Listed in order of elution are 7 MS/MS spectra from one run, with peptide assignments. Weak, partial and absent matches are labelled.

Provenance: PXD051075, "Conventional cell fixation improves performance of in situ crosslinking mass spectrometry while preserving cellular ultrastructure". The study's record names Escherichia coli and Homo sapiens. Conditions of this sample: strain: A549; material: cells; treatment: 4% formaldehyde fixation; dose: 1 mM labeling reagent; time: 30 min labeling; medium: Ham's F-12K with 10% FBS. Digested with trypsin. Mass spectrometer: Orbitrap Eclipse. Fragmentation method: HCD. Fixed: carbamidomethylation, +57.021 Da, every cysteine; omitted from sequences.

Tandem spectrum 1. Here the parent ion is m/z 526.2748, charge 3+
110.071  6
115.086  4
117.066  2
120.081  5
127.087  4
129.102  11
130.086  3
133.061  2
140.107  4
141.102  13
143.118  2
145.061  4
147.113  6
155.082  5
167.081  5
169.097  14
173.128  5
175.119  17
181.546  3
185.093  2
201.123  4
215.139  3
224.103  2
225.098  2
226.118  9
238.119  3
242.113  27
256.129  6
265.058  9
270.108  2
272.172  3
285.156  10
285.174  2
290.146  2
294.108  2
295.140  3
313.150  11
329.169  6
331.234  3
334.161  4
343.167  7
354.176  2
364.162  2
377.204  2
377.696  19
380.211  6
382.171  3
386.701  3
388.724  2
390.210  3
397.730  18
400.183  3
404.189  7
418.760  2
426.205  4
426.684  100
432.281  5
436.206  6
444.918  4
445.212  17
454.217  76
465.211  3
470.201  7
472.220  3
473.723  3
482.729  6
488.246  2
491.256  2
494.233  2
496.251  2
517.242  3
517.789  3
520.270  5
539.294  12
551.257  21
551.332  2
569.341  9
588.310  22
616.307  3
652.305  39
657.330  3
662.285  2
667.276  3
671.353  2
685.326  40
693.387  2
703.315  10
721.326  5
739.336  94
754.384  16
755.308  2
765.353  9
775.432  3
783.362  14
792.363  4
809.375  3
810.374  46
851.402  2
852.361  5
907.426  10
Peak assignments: immonium H 110.071, y1-18 129.102, y1-17 130.086, y1 147.113, y4^2 285.174, y2 331.234, y6-18^2 388.724, y6^2 397.730, y3 432.281, y11^3 444.918, b4-18 496.251, precursor-18^3 520.270, y4-18 551.332, y4 569.341, b7-18 765.353, b7 783.362
Proposed peptides:
1. EDIRPGDPQHTK[Propionyl]K (0.40)
2. something else (0.60)
Neutral mass: 1575.803 Da

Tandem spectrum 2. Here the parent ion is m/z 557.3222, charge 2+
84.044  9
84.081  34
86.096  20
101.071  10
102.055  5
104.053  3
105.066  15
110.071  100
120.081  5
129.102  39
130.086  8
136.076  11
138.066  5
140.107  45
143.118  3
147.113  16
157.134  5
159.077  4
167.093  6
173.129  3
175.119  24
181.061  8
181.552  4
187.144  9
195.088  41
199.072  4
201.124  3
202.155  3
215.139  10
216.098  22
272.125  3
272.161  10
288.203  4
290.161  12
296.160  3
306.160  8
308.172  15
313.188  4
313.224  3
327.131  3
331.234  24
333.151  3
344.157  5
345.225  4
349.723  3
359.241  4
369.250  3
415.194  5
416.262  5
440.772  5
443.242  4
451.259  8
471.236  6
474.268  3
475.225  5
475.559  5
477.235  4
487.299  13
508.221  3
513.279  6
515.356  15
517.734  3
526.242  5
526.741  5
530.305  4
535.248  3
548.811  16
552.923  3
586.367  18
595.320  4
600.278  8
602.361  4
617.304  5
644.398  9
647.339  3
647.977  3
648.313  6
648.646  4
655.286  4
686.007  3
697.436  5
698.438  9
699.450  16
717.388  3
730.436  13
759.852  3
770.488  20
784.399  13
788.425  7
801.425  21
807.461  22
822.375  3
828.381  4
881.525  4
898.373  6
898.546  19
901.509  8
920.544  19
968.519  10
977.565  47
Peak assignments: immonium Q-17 84.044, immonium L/I 86.096, immonium Q 101.071, y1 175.119, b2-17 199.072, b2 216.098, b3-17 327.131, b3 344.157, y2 359.241, b4 415.194, y3 487.299, precursor-17^2 548.811, y4 586.367, y5 699.450, y6 770.488, y7-17 881.525, y7 898.546
Proposed peptides:
1. SQQALVQK[Propionyl]R (0.90)
Elemental formula: C47H84N16O15 | Protein: ATP synthase peripheral stalk subunit b, mitochondrial (ATP5PB, P24539) | Location: 155-163 | Neutral mass: 1112.630 Da | Residues the ladder does not order: S1-Q2

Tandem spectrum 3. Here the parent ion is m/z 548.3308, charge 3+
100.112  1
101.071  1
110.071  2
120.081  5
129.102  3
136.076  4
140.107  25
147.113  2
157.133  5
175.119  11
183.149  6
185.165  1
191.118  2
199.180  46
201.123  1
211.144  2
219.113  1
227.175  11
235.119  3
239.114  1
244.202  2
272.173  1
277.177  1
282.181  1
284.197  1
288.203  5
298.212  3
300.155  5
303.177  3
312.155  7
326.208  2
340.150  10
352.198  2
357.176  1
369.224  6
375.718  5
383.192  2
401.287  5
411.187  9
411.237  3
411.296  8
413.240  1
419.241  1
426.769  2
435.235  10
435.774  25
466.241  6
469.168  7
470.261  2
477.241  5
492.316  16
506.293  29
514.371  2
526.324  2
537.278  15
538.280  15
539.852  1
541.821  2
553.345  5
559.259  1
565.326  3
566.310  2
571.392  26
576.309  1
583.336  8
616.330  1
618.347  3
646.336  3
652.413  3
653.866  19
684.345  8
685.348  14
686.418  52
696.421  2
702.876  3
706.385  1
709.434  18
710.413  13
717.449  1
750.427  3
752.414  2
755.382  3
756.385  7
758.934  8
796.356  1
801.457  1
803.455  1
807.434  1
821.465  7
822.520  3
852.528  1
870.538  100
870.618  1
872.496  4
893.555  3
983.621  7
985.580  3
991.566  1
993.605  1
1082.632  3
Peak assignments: immonium H 110.071, immonium F 120.081, y1 175.119, b2 235.119, y2 272.173, y4^2 277.177, y3-17 352.198, y3 369.224, b6^2 375.718, b7^2 411.237, b4 419.241, y4 553.345, b5 566.310, y5 652.413, y12-17^2 696.421, y6 709.434, b6 750.427, b7-18 803.455, b7 821.465, y7 822.520, y8 893.555, b9 991.566
Proposed peptides:
1. HPALFK[Propionyl]AIGVK[Propionyl]PPR (0.75)
2. something else (0.25)
Neutral mass: 1641.971 Da

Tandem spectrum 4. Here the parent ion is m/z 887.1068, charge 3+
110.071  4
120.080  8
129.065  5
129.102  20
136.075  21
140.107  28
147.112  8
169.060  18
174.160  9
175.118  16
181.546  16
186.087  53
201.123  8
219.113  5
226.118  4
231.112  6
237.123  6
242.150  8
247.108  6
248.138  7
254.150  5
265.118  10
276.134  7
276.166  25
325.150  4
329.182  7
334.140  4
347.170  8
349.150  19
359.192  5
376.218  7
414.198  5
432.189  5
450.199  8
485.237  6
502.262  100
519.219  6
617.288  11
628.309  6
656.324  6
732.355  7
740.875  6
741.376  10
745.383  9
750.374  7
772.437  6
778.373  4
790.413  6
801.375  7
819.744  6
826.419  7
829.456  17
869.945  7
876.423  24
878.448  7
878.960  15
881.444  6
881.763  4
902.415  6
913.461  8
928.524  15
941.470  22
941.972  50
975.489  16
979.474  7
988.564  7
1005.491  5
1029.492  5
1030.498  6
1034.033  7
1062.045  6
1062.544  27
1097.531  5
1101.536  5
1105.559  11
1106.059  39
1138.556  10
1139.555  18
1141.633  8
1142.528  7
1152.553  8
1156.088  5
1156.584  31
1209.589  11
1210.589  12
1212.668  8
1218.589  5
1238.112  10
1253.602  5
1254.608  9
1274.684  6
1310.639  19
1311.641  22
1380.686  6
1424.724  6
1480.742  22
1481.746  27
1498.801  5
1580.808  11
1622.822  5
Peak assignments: immonium Y 136.075, b2-17 169.060, y1 175.118, b2 186.087, YT-28 internal 237.123, GK[Propionyl] internal 242.150, YT-18 internal 247.108, YT internal 265.118, y2 276.166, SGK[Propionyl] internal 329.182, b3 349.150, b4-18 432.189, b4 450.199, y4-17 485.237, y4 502.262, b5-18 519.219, y5 617.288, y13^2 740.875, y13^2+i 741.376, y6 745.383, a7 750.374, b7 778.373, y14^2 790.413, y7 876.423, y18^2 941.470, y18^2+i 941.972, y8 975.489, y20^2 1062.045, y21^2 1105.559, y9 1138.556, y22^2 1156.088, y10 1209.589, y10+i 1210.589, y11 1310.639, y11+i 1311.641, y13 1480.742, y13+i 1481.746
Proposed peptides:
1. GQYTSGK[Propionyl]GSSAVGLTAYVMKDPETR (0.90)
Elemental formula: C114H183N31O40S | Protein: DNA replication licensing factor MCM4 (MCM4, P33991) | Location: 530-554 | Neutral mass: 2658.299 Da | Residues the ladder does not order: G1-Q2, G6-K7, G8-A11, G13-L14, P22-E23

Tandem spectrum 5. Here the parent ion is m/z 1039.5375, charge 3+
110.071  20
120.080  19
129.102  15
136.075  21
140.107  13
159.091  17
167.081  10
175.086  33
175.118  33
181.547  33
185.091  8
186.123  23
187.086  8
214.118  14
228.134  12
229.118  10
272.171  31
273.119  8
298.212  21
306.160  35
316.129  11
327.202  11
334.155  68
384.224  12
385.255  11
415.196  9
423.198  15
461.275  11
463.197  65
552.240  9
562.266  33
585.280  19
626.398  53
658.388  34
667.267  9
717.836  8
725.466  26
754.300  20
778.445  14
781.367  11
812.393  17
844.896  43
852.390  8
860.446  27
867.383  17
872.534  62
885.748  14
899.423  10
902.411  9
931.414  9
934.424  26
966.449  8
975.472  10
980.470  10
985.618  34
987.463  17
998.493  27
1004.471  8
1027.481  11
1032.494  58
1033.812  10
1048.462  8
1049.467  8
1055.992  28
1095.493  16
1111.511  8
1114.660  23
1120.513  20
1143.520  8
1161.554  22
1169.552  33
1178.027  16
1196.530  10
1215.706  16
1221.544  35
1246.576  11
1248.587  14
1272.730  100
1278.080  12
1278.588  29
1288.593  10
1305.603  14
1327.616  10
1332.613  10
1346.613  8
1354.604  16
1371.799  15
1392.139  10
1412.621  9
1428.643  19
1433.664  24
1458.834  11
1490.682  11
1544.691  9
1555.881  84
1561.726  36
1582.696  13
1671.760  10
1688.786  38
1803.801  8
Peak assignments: immonium F 120.080, immonium Y 136.075, y1 175.118, y2 272.171, SGQ internal 273.119, y3 385.255, y5 626.398, y6 725.466, y14^2 778.445, b15^2 781.367, b8 812.393, y7 872.534, b9 899.423, y8 985.618, b10 998.493, y9 1114.660, b11 1161.554, y10 1215.706, b12 1248.587, y11 1272.730, b13-17 1288.593, b13 1305.603, y12 1371.799, b14 1433.664, y13 1458.834, b15-17 1544.691, y14 1555.881, b15 1561.726
Proposed peptides:
1. KYGGPPPDSVYSGQQPSVGTEIFVGK[Propionyl]IPR (0.90)
Elemental formula: C142H218N36O43 | Protein: Heterogeneous nuclear ribonucleoprotein Q (SYNCRIP, O60506) | Location: 143-171 | Neutral mass: 3115.591 Da | Residues the ladder does not order: K1-D8, G25-K26

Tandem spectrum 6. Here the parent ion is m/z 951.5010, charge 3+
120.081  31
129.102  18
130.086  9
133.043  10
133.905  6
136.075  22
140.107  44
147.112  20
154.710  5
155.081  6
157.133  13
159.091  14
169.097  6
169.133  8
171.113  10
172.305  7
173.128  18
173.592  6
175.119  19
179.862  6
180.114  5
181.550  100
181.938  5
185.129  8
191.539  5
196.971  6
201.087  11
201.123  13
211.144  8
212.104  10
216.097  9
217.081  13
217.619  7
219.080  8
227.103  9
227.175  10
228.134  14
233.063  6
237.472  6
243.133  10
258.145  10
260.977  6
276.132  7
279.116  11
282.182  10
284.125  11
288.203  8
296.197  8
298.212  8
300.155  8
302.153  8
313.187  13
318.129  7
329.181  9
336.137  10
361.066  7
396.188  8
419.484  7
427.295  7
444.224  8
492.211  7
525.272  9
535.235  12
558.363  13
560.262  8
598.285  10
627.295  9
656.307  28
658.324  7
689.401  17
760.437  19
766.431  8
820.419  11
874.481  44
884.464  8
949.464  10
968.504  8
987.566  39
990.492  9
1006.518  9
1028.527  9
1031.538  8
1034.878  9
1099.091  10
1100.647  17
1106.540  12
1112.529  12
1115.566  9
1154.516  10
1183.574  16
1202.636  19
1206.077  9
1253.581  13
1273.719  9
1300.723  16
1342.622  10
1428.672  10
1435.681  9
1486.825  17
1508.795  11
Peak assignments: y1-18 129.102, y1-17 130.086, y1 147.112, a2 157.133, b2 185.129, SVA internal 258.145, b3 282.182, PAN[Deamidated] internal 284.125, VAE internal 300.155, MK[Propionyl]Q internal 444.224, b6 525.272, y4 558.363, PTGENV internal 598.285, b7 656.307, y5 689.401, y6 760.437, y7 874.481, y8 987.566, y20^2 1099.091, y9 1100.647, b12 1154.516, b13 1253.581, y11 1300.723, b15-18 1435.681, y13 1486.825
Proposed peptides:
1. LAPAN[Deamidated]GMPTGENVISVAELINAMK[Propionyl]QVK (0.40)
2. something else (0.60)
Neutral mass: 2851.481 Da

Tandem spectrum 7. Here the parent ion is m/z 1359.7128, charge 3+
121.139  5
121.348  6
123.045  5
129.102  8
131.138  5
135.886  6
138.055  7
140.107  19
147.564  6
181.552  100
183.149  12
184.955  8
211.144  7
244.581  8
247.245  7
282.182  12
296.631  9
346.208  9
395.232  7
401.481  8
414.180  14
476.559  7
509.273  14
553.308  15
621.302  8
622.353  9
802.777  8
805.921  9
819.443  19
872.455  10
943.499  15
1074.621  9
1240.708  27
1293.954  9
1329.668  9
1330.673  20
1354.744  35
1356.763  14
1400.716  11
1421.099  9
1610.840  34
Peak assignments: y1-18 129.102, IPA internal 282.182, y3 346.208, PNAM internal 414.180, y4 509.273, b5 553.308, y5 622.353, y14^2 805.921, b8 872.455, b9 943.499, b11 1240.708, y11 1329.668, y11+i 1330.673, b12 1354.744, y12 1400.716, y14 1610.840
Proposed peptides:
1. RIPADTFAALK[Propionyl]NPNAMLVNLEEPLASTYQDILYQAK at M+2 (0.35)
2. something else (0.65)
Neutral mass: 4076.117 Da (M+2 peak)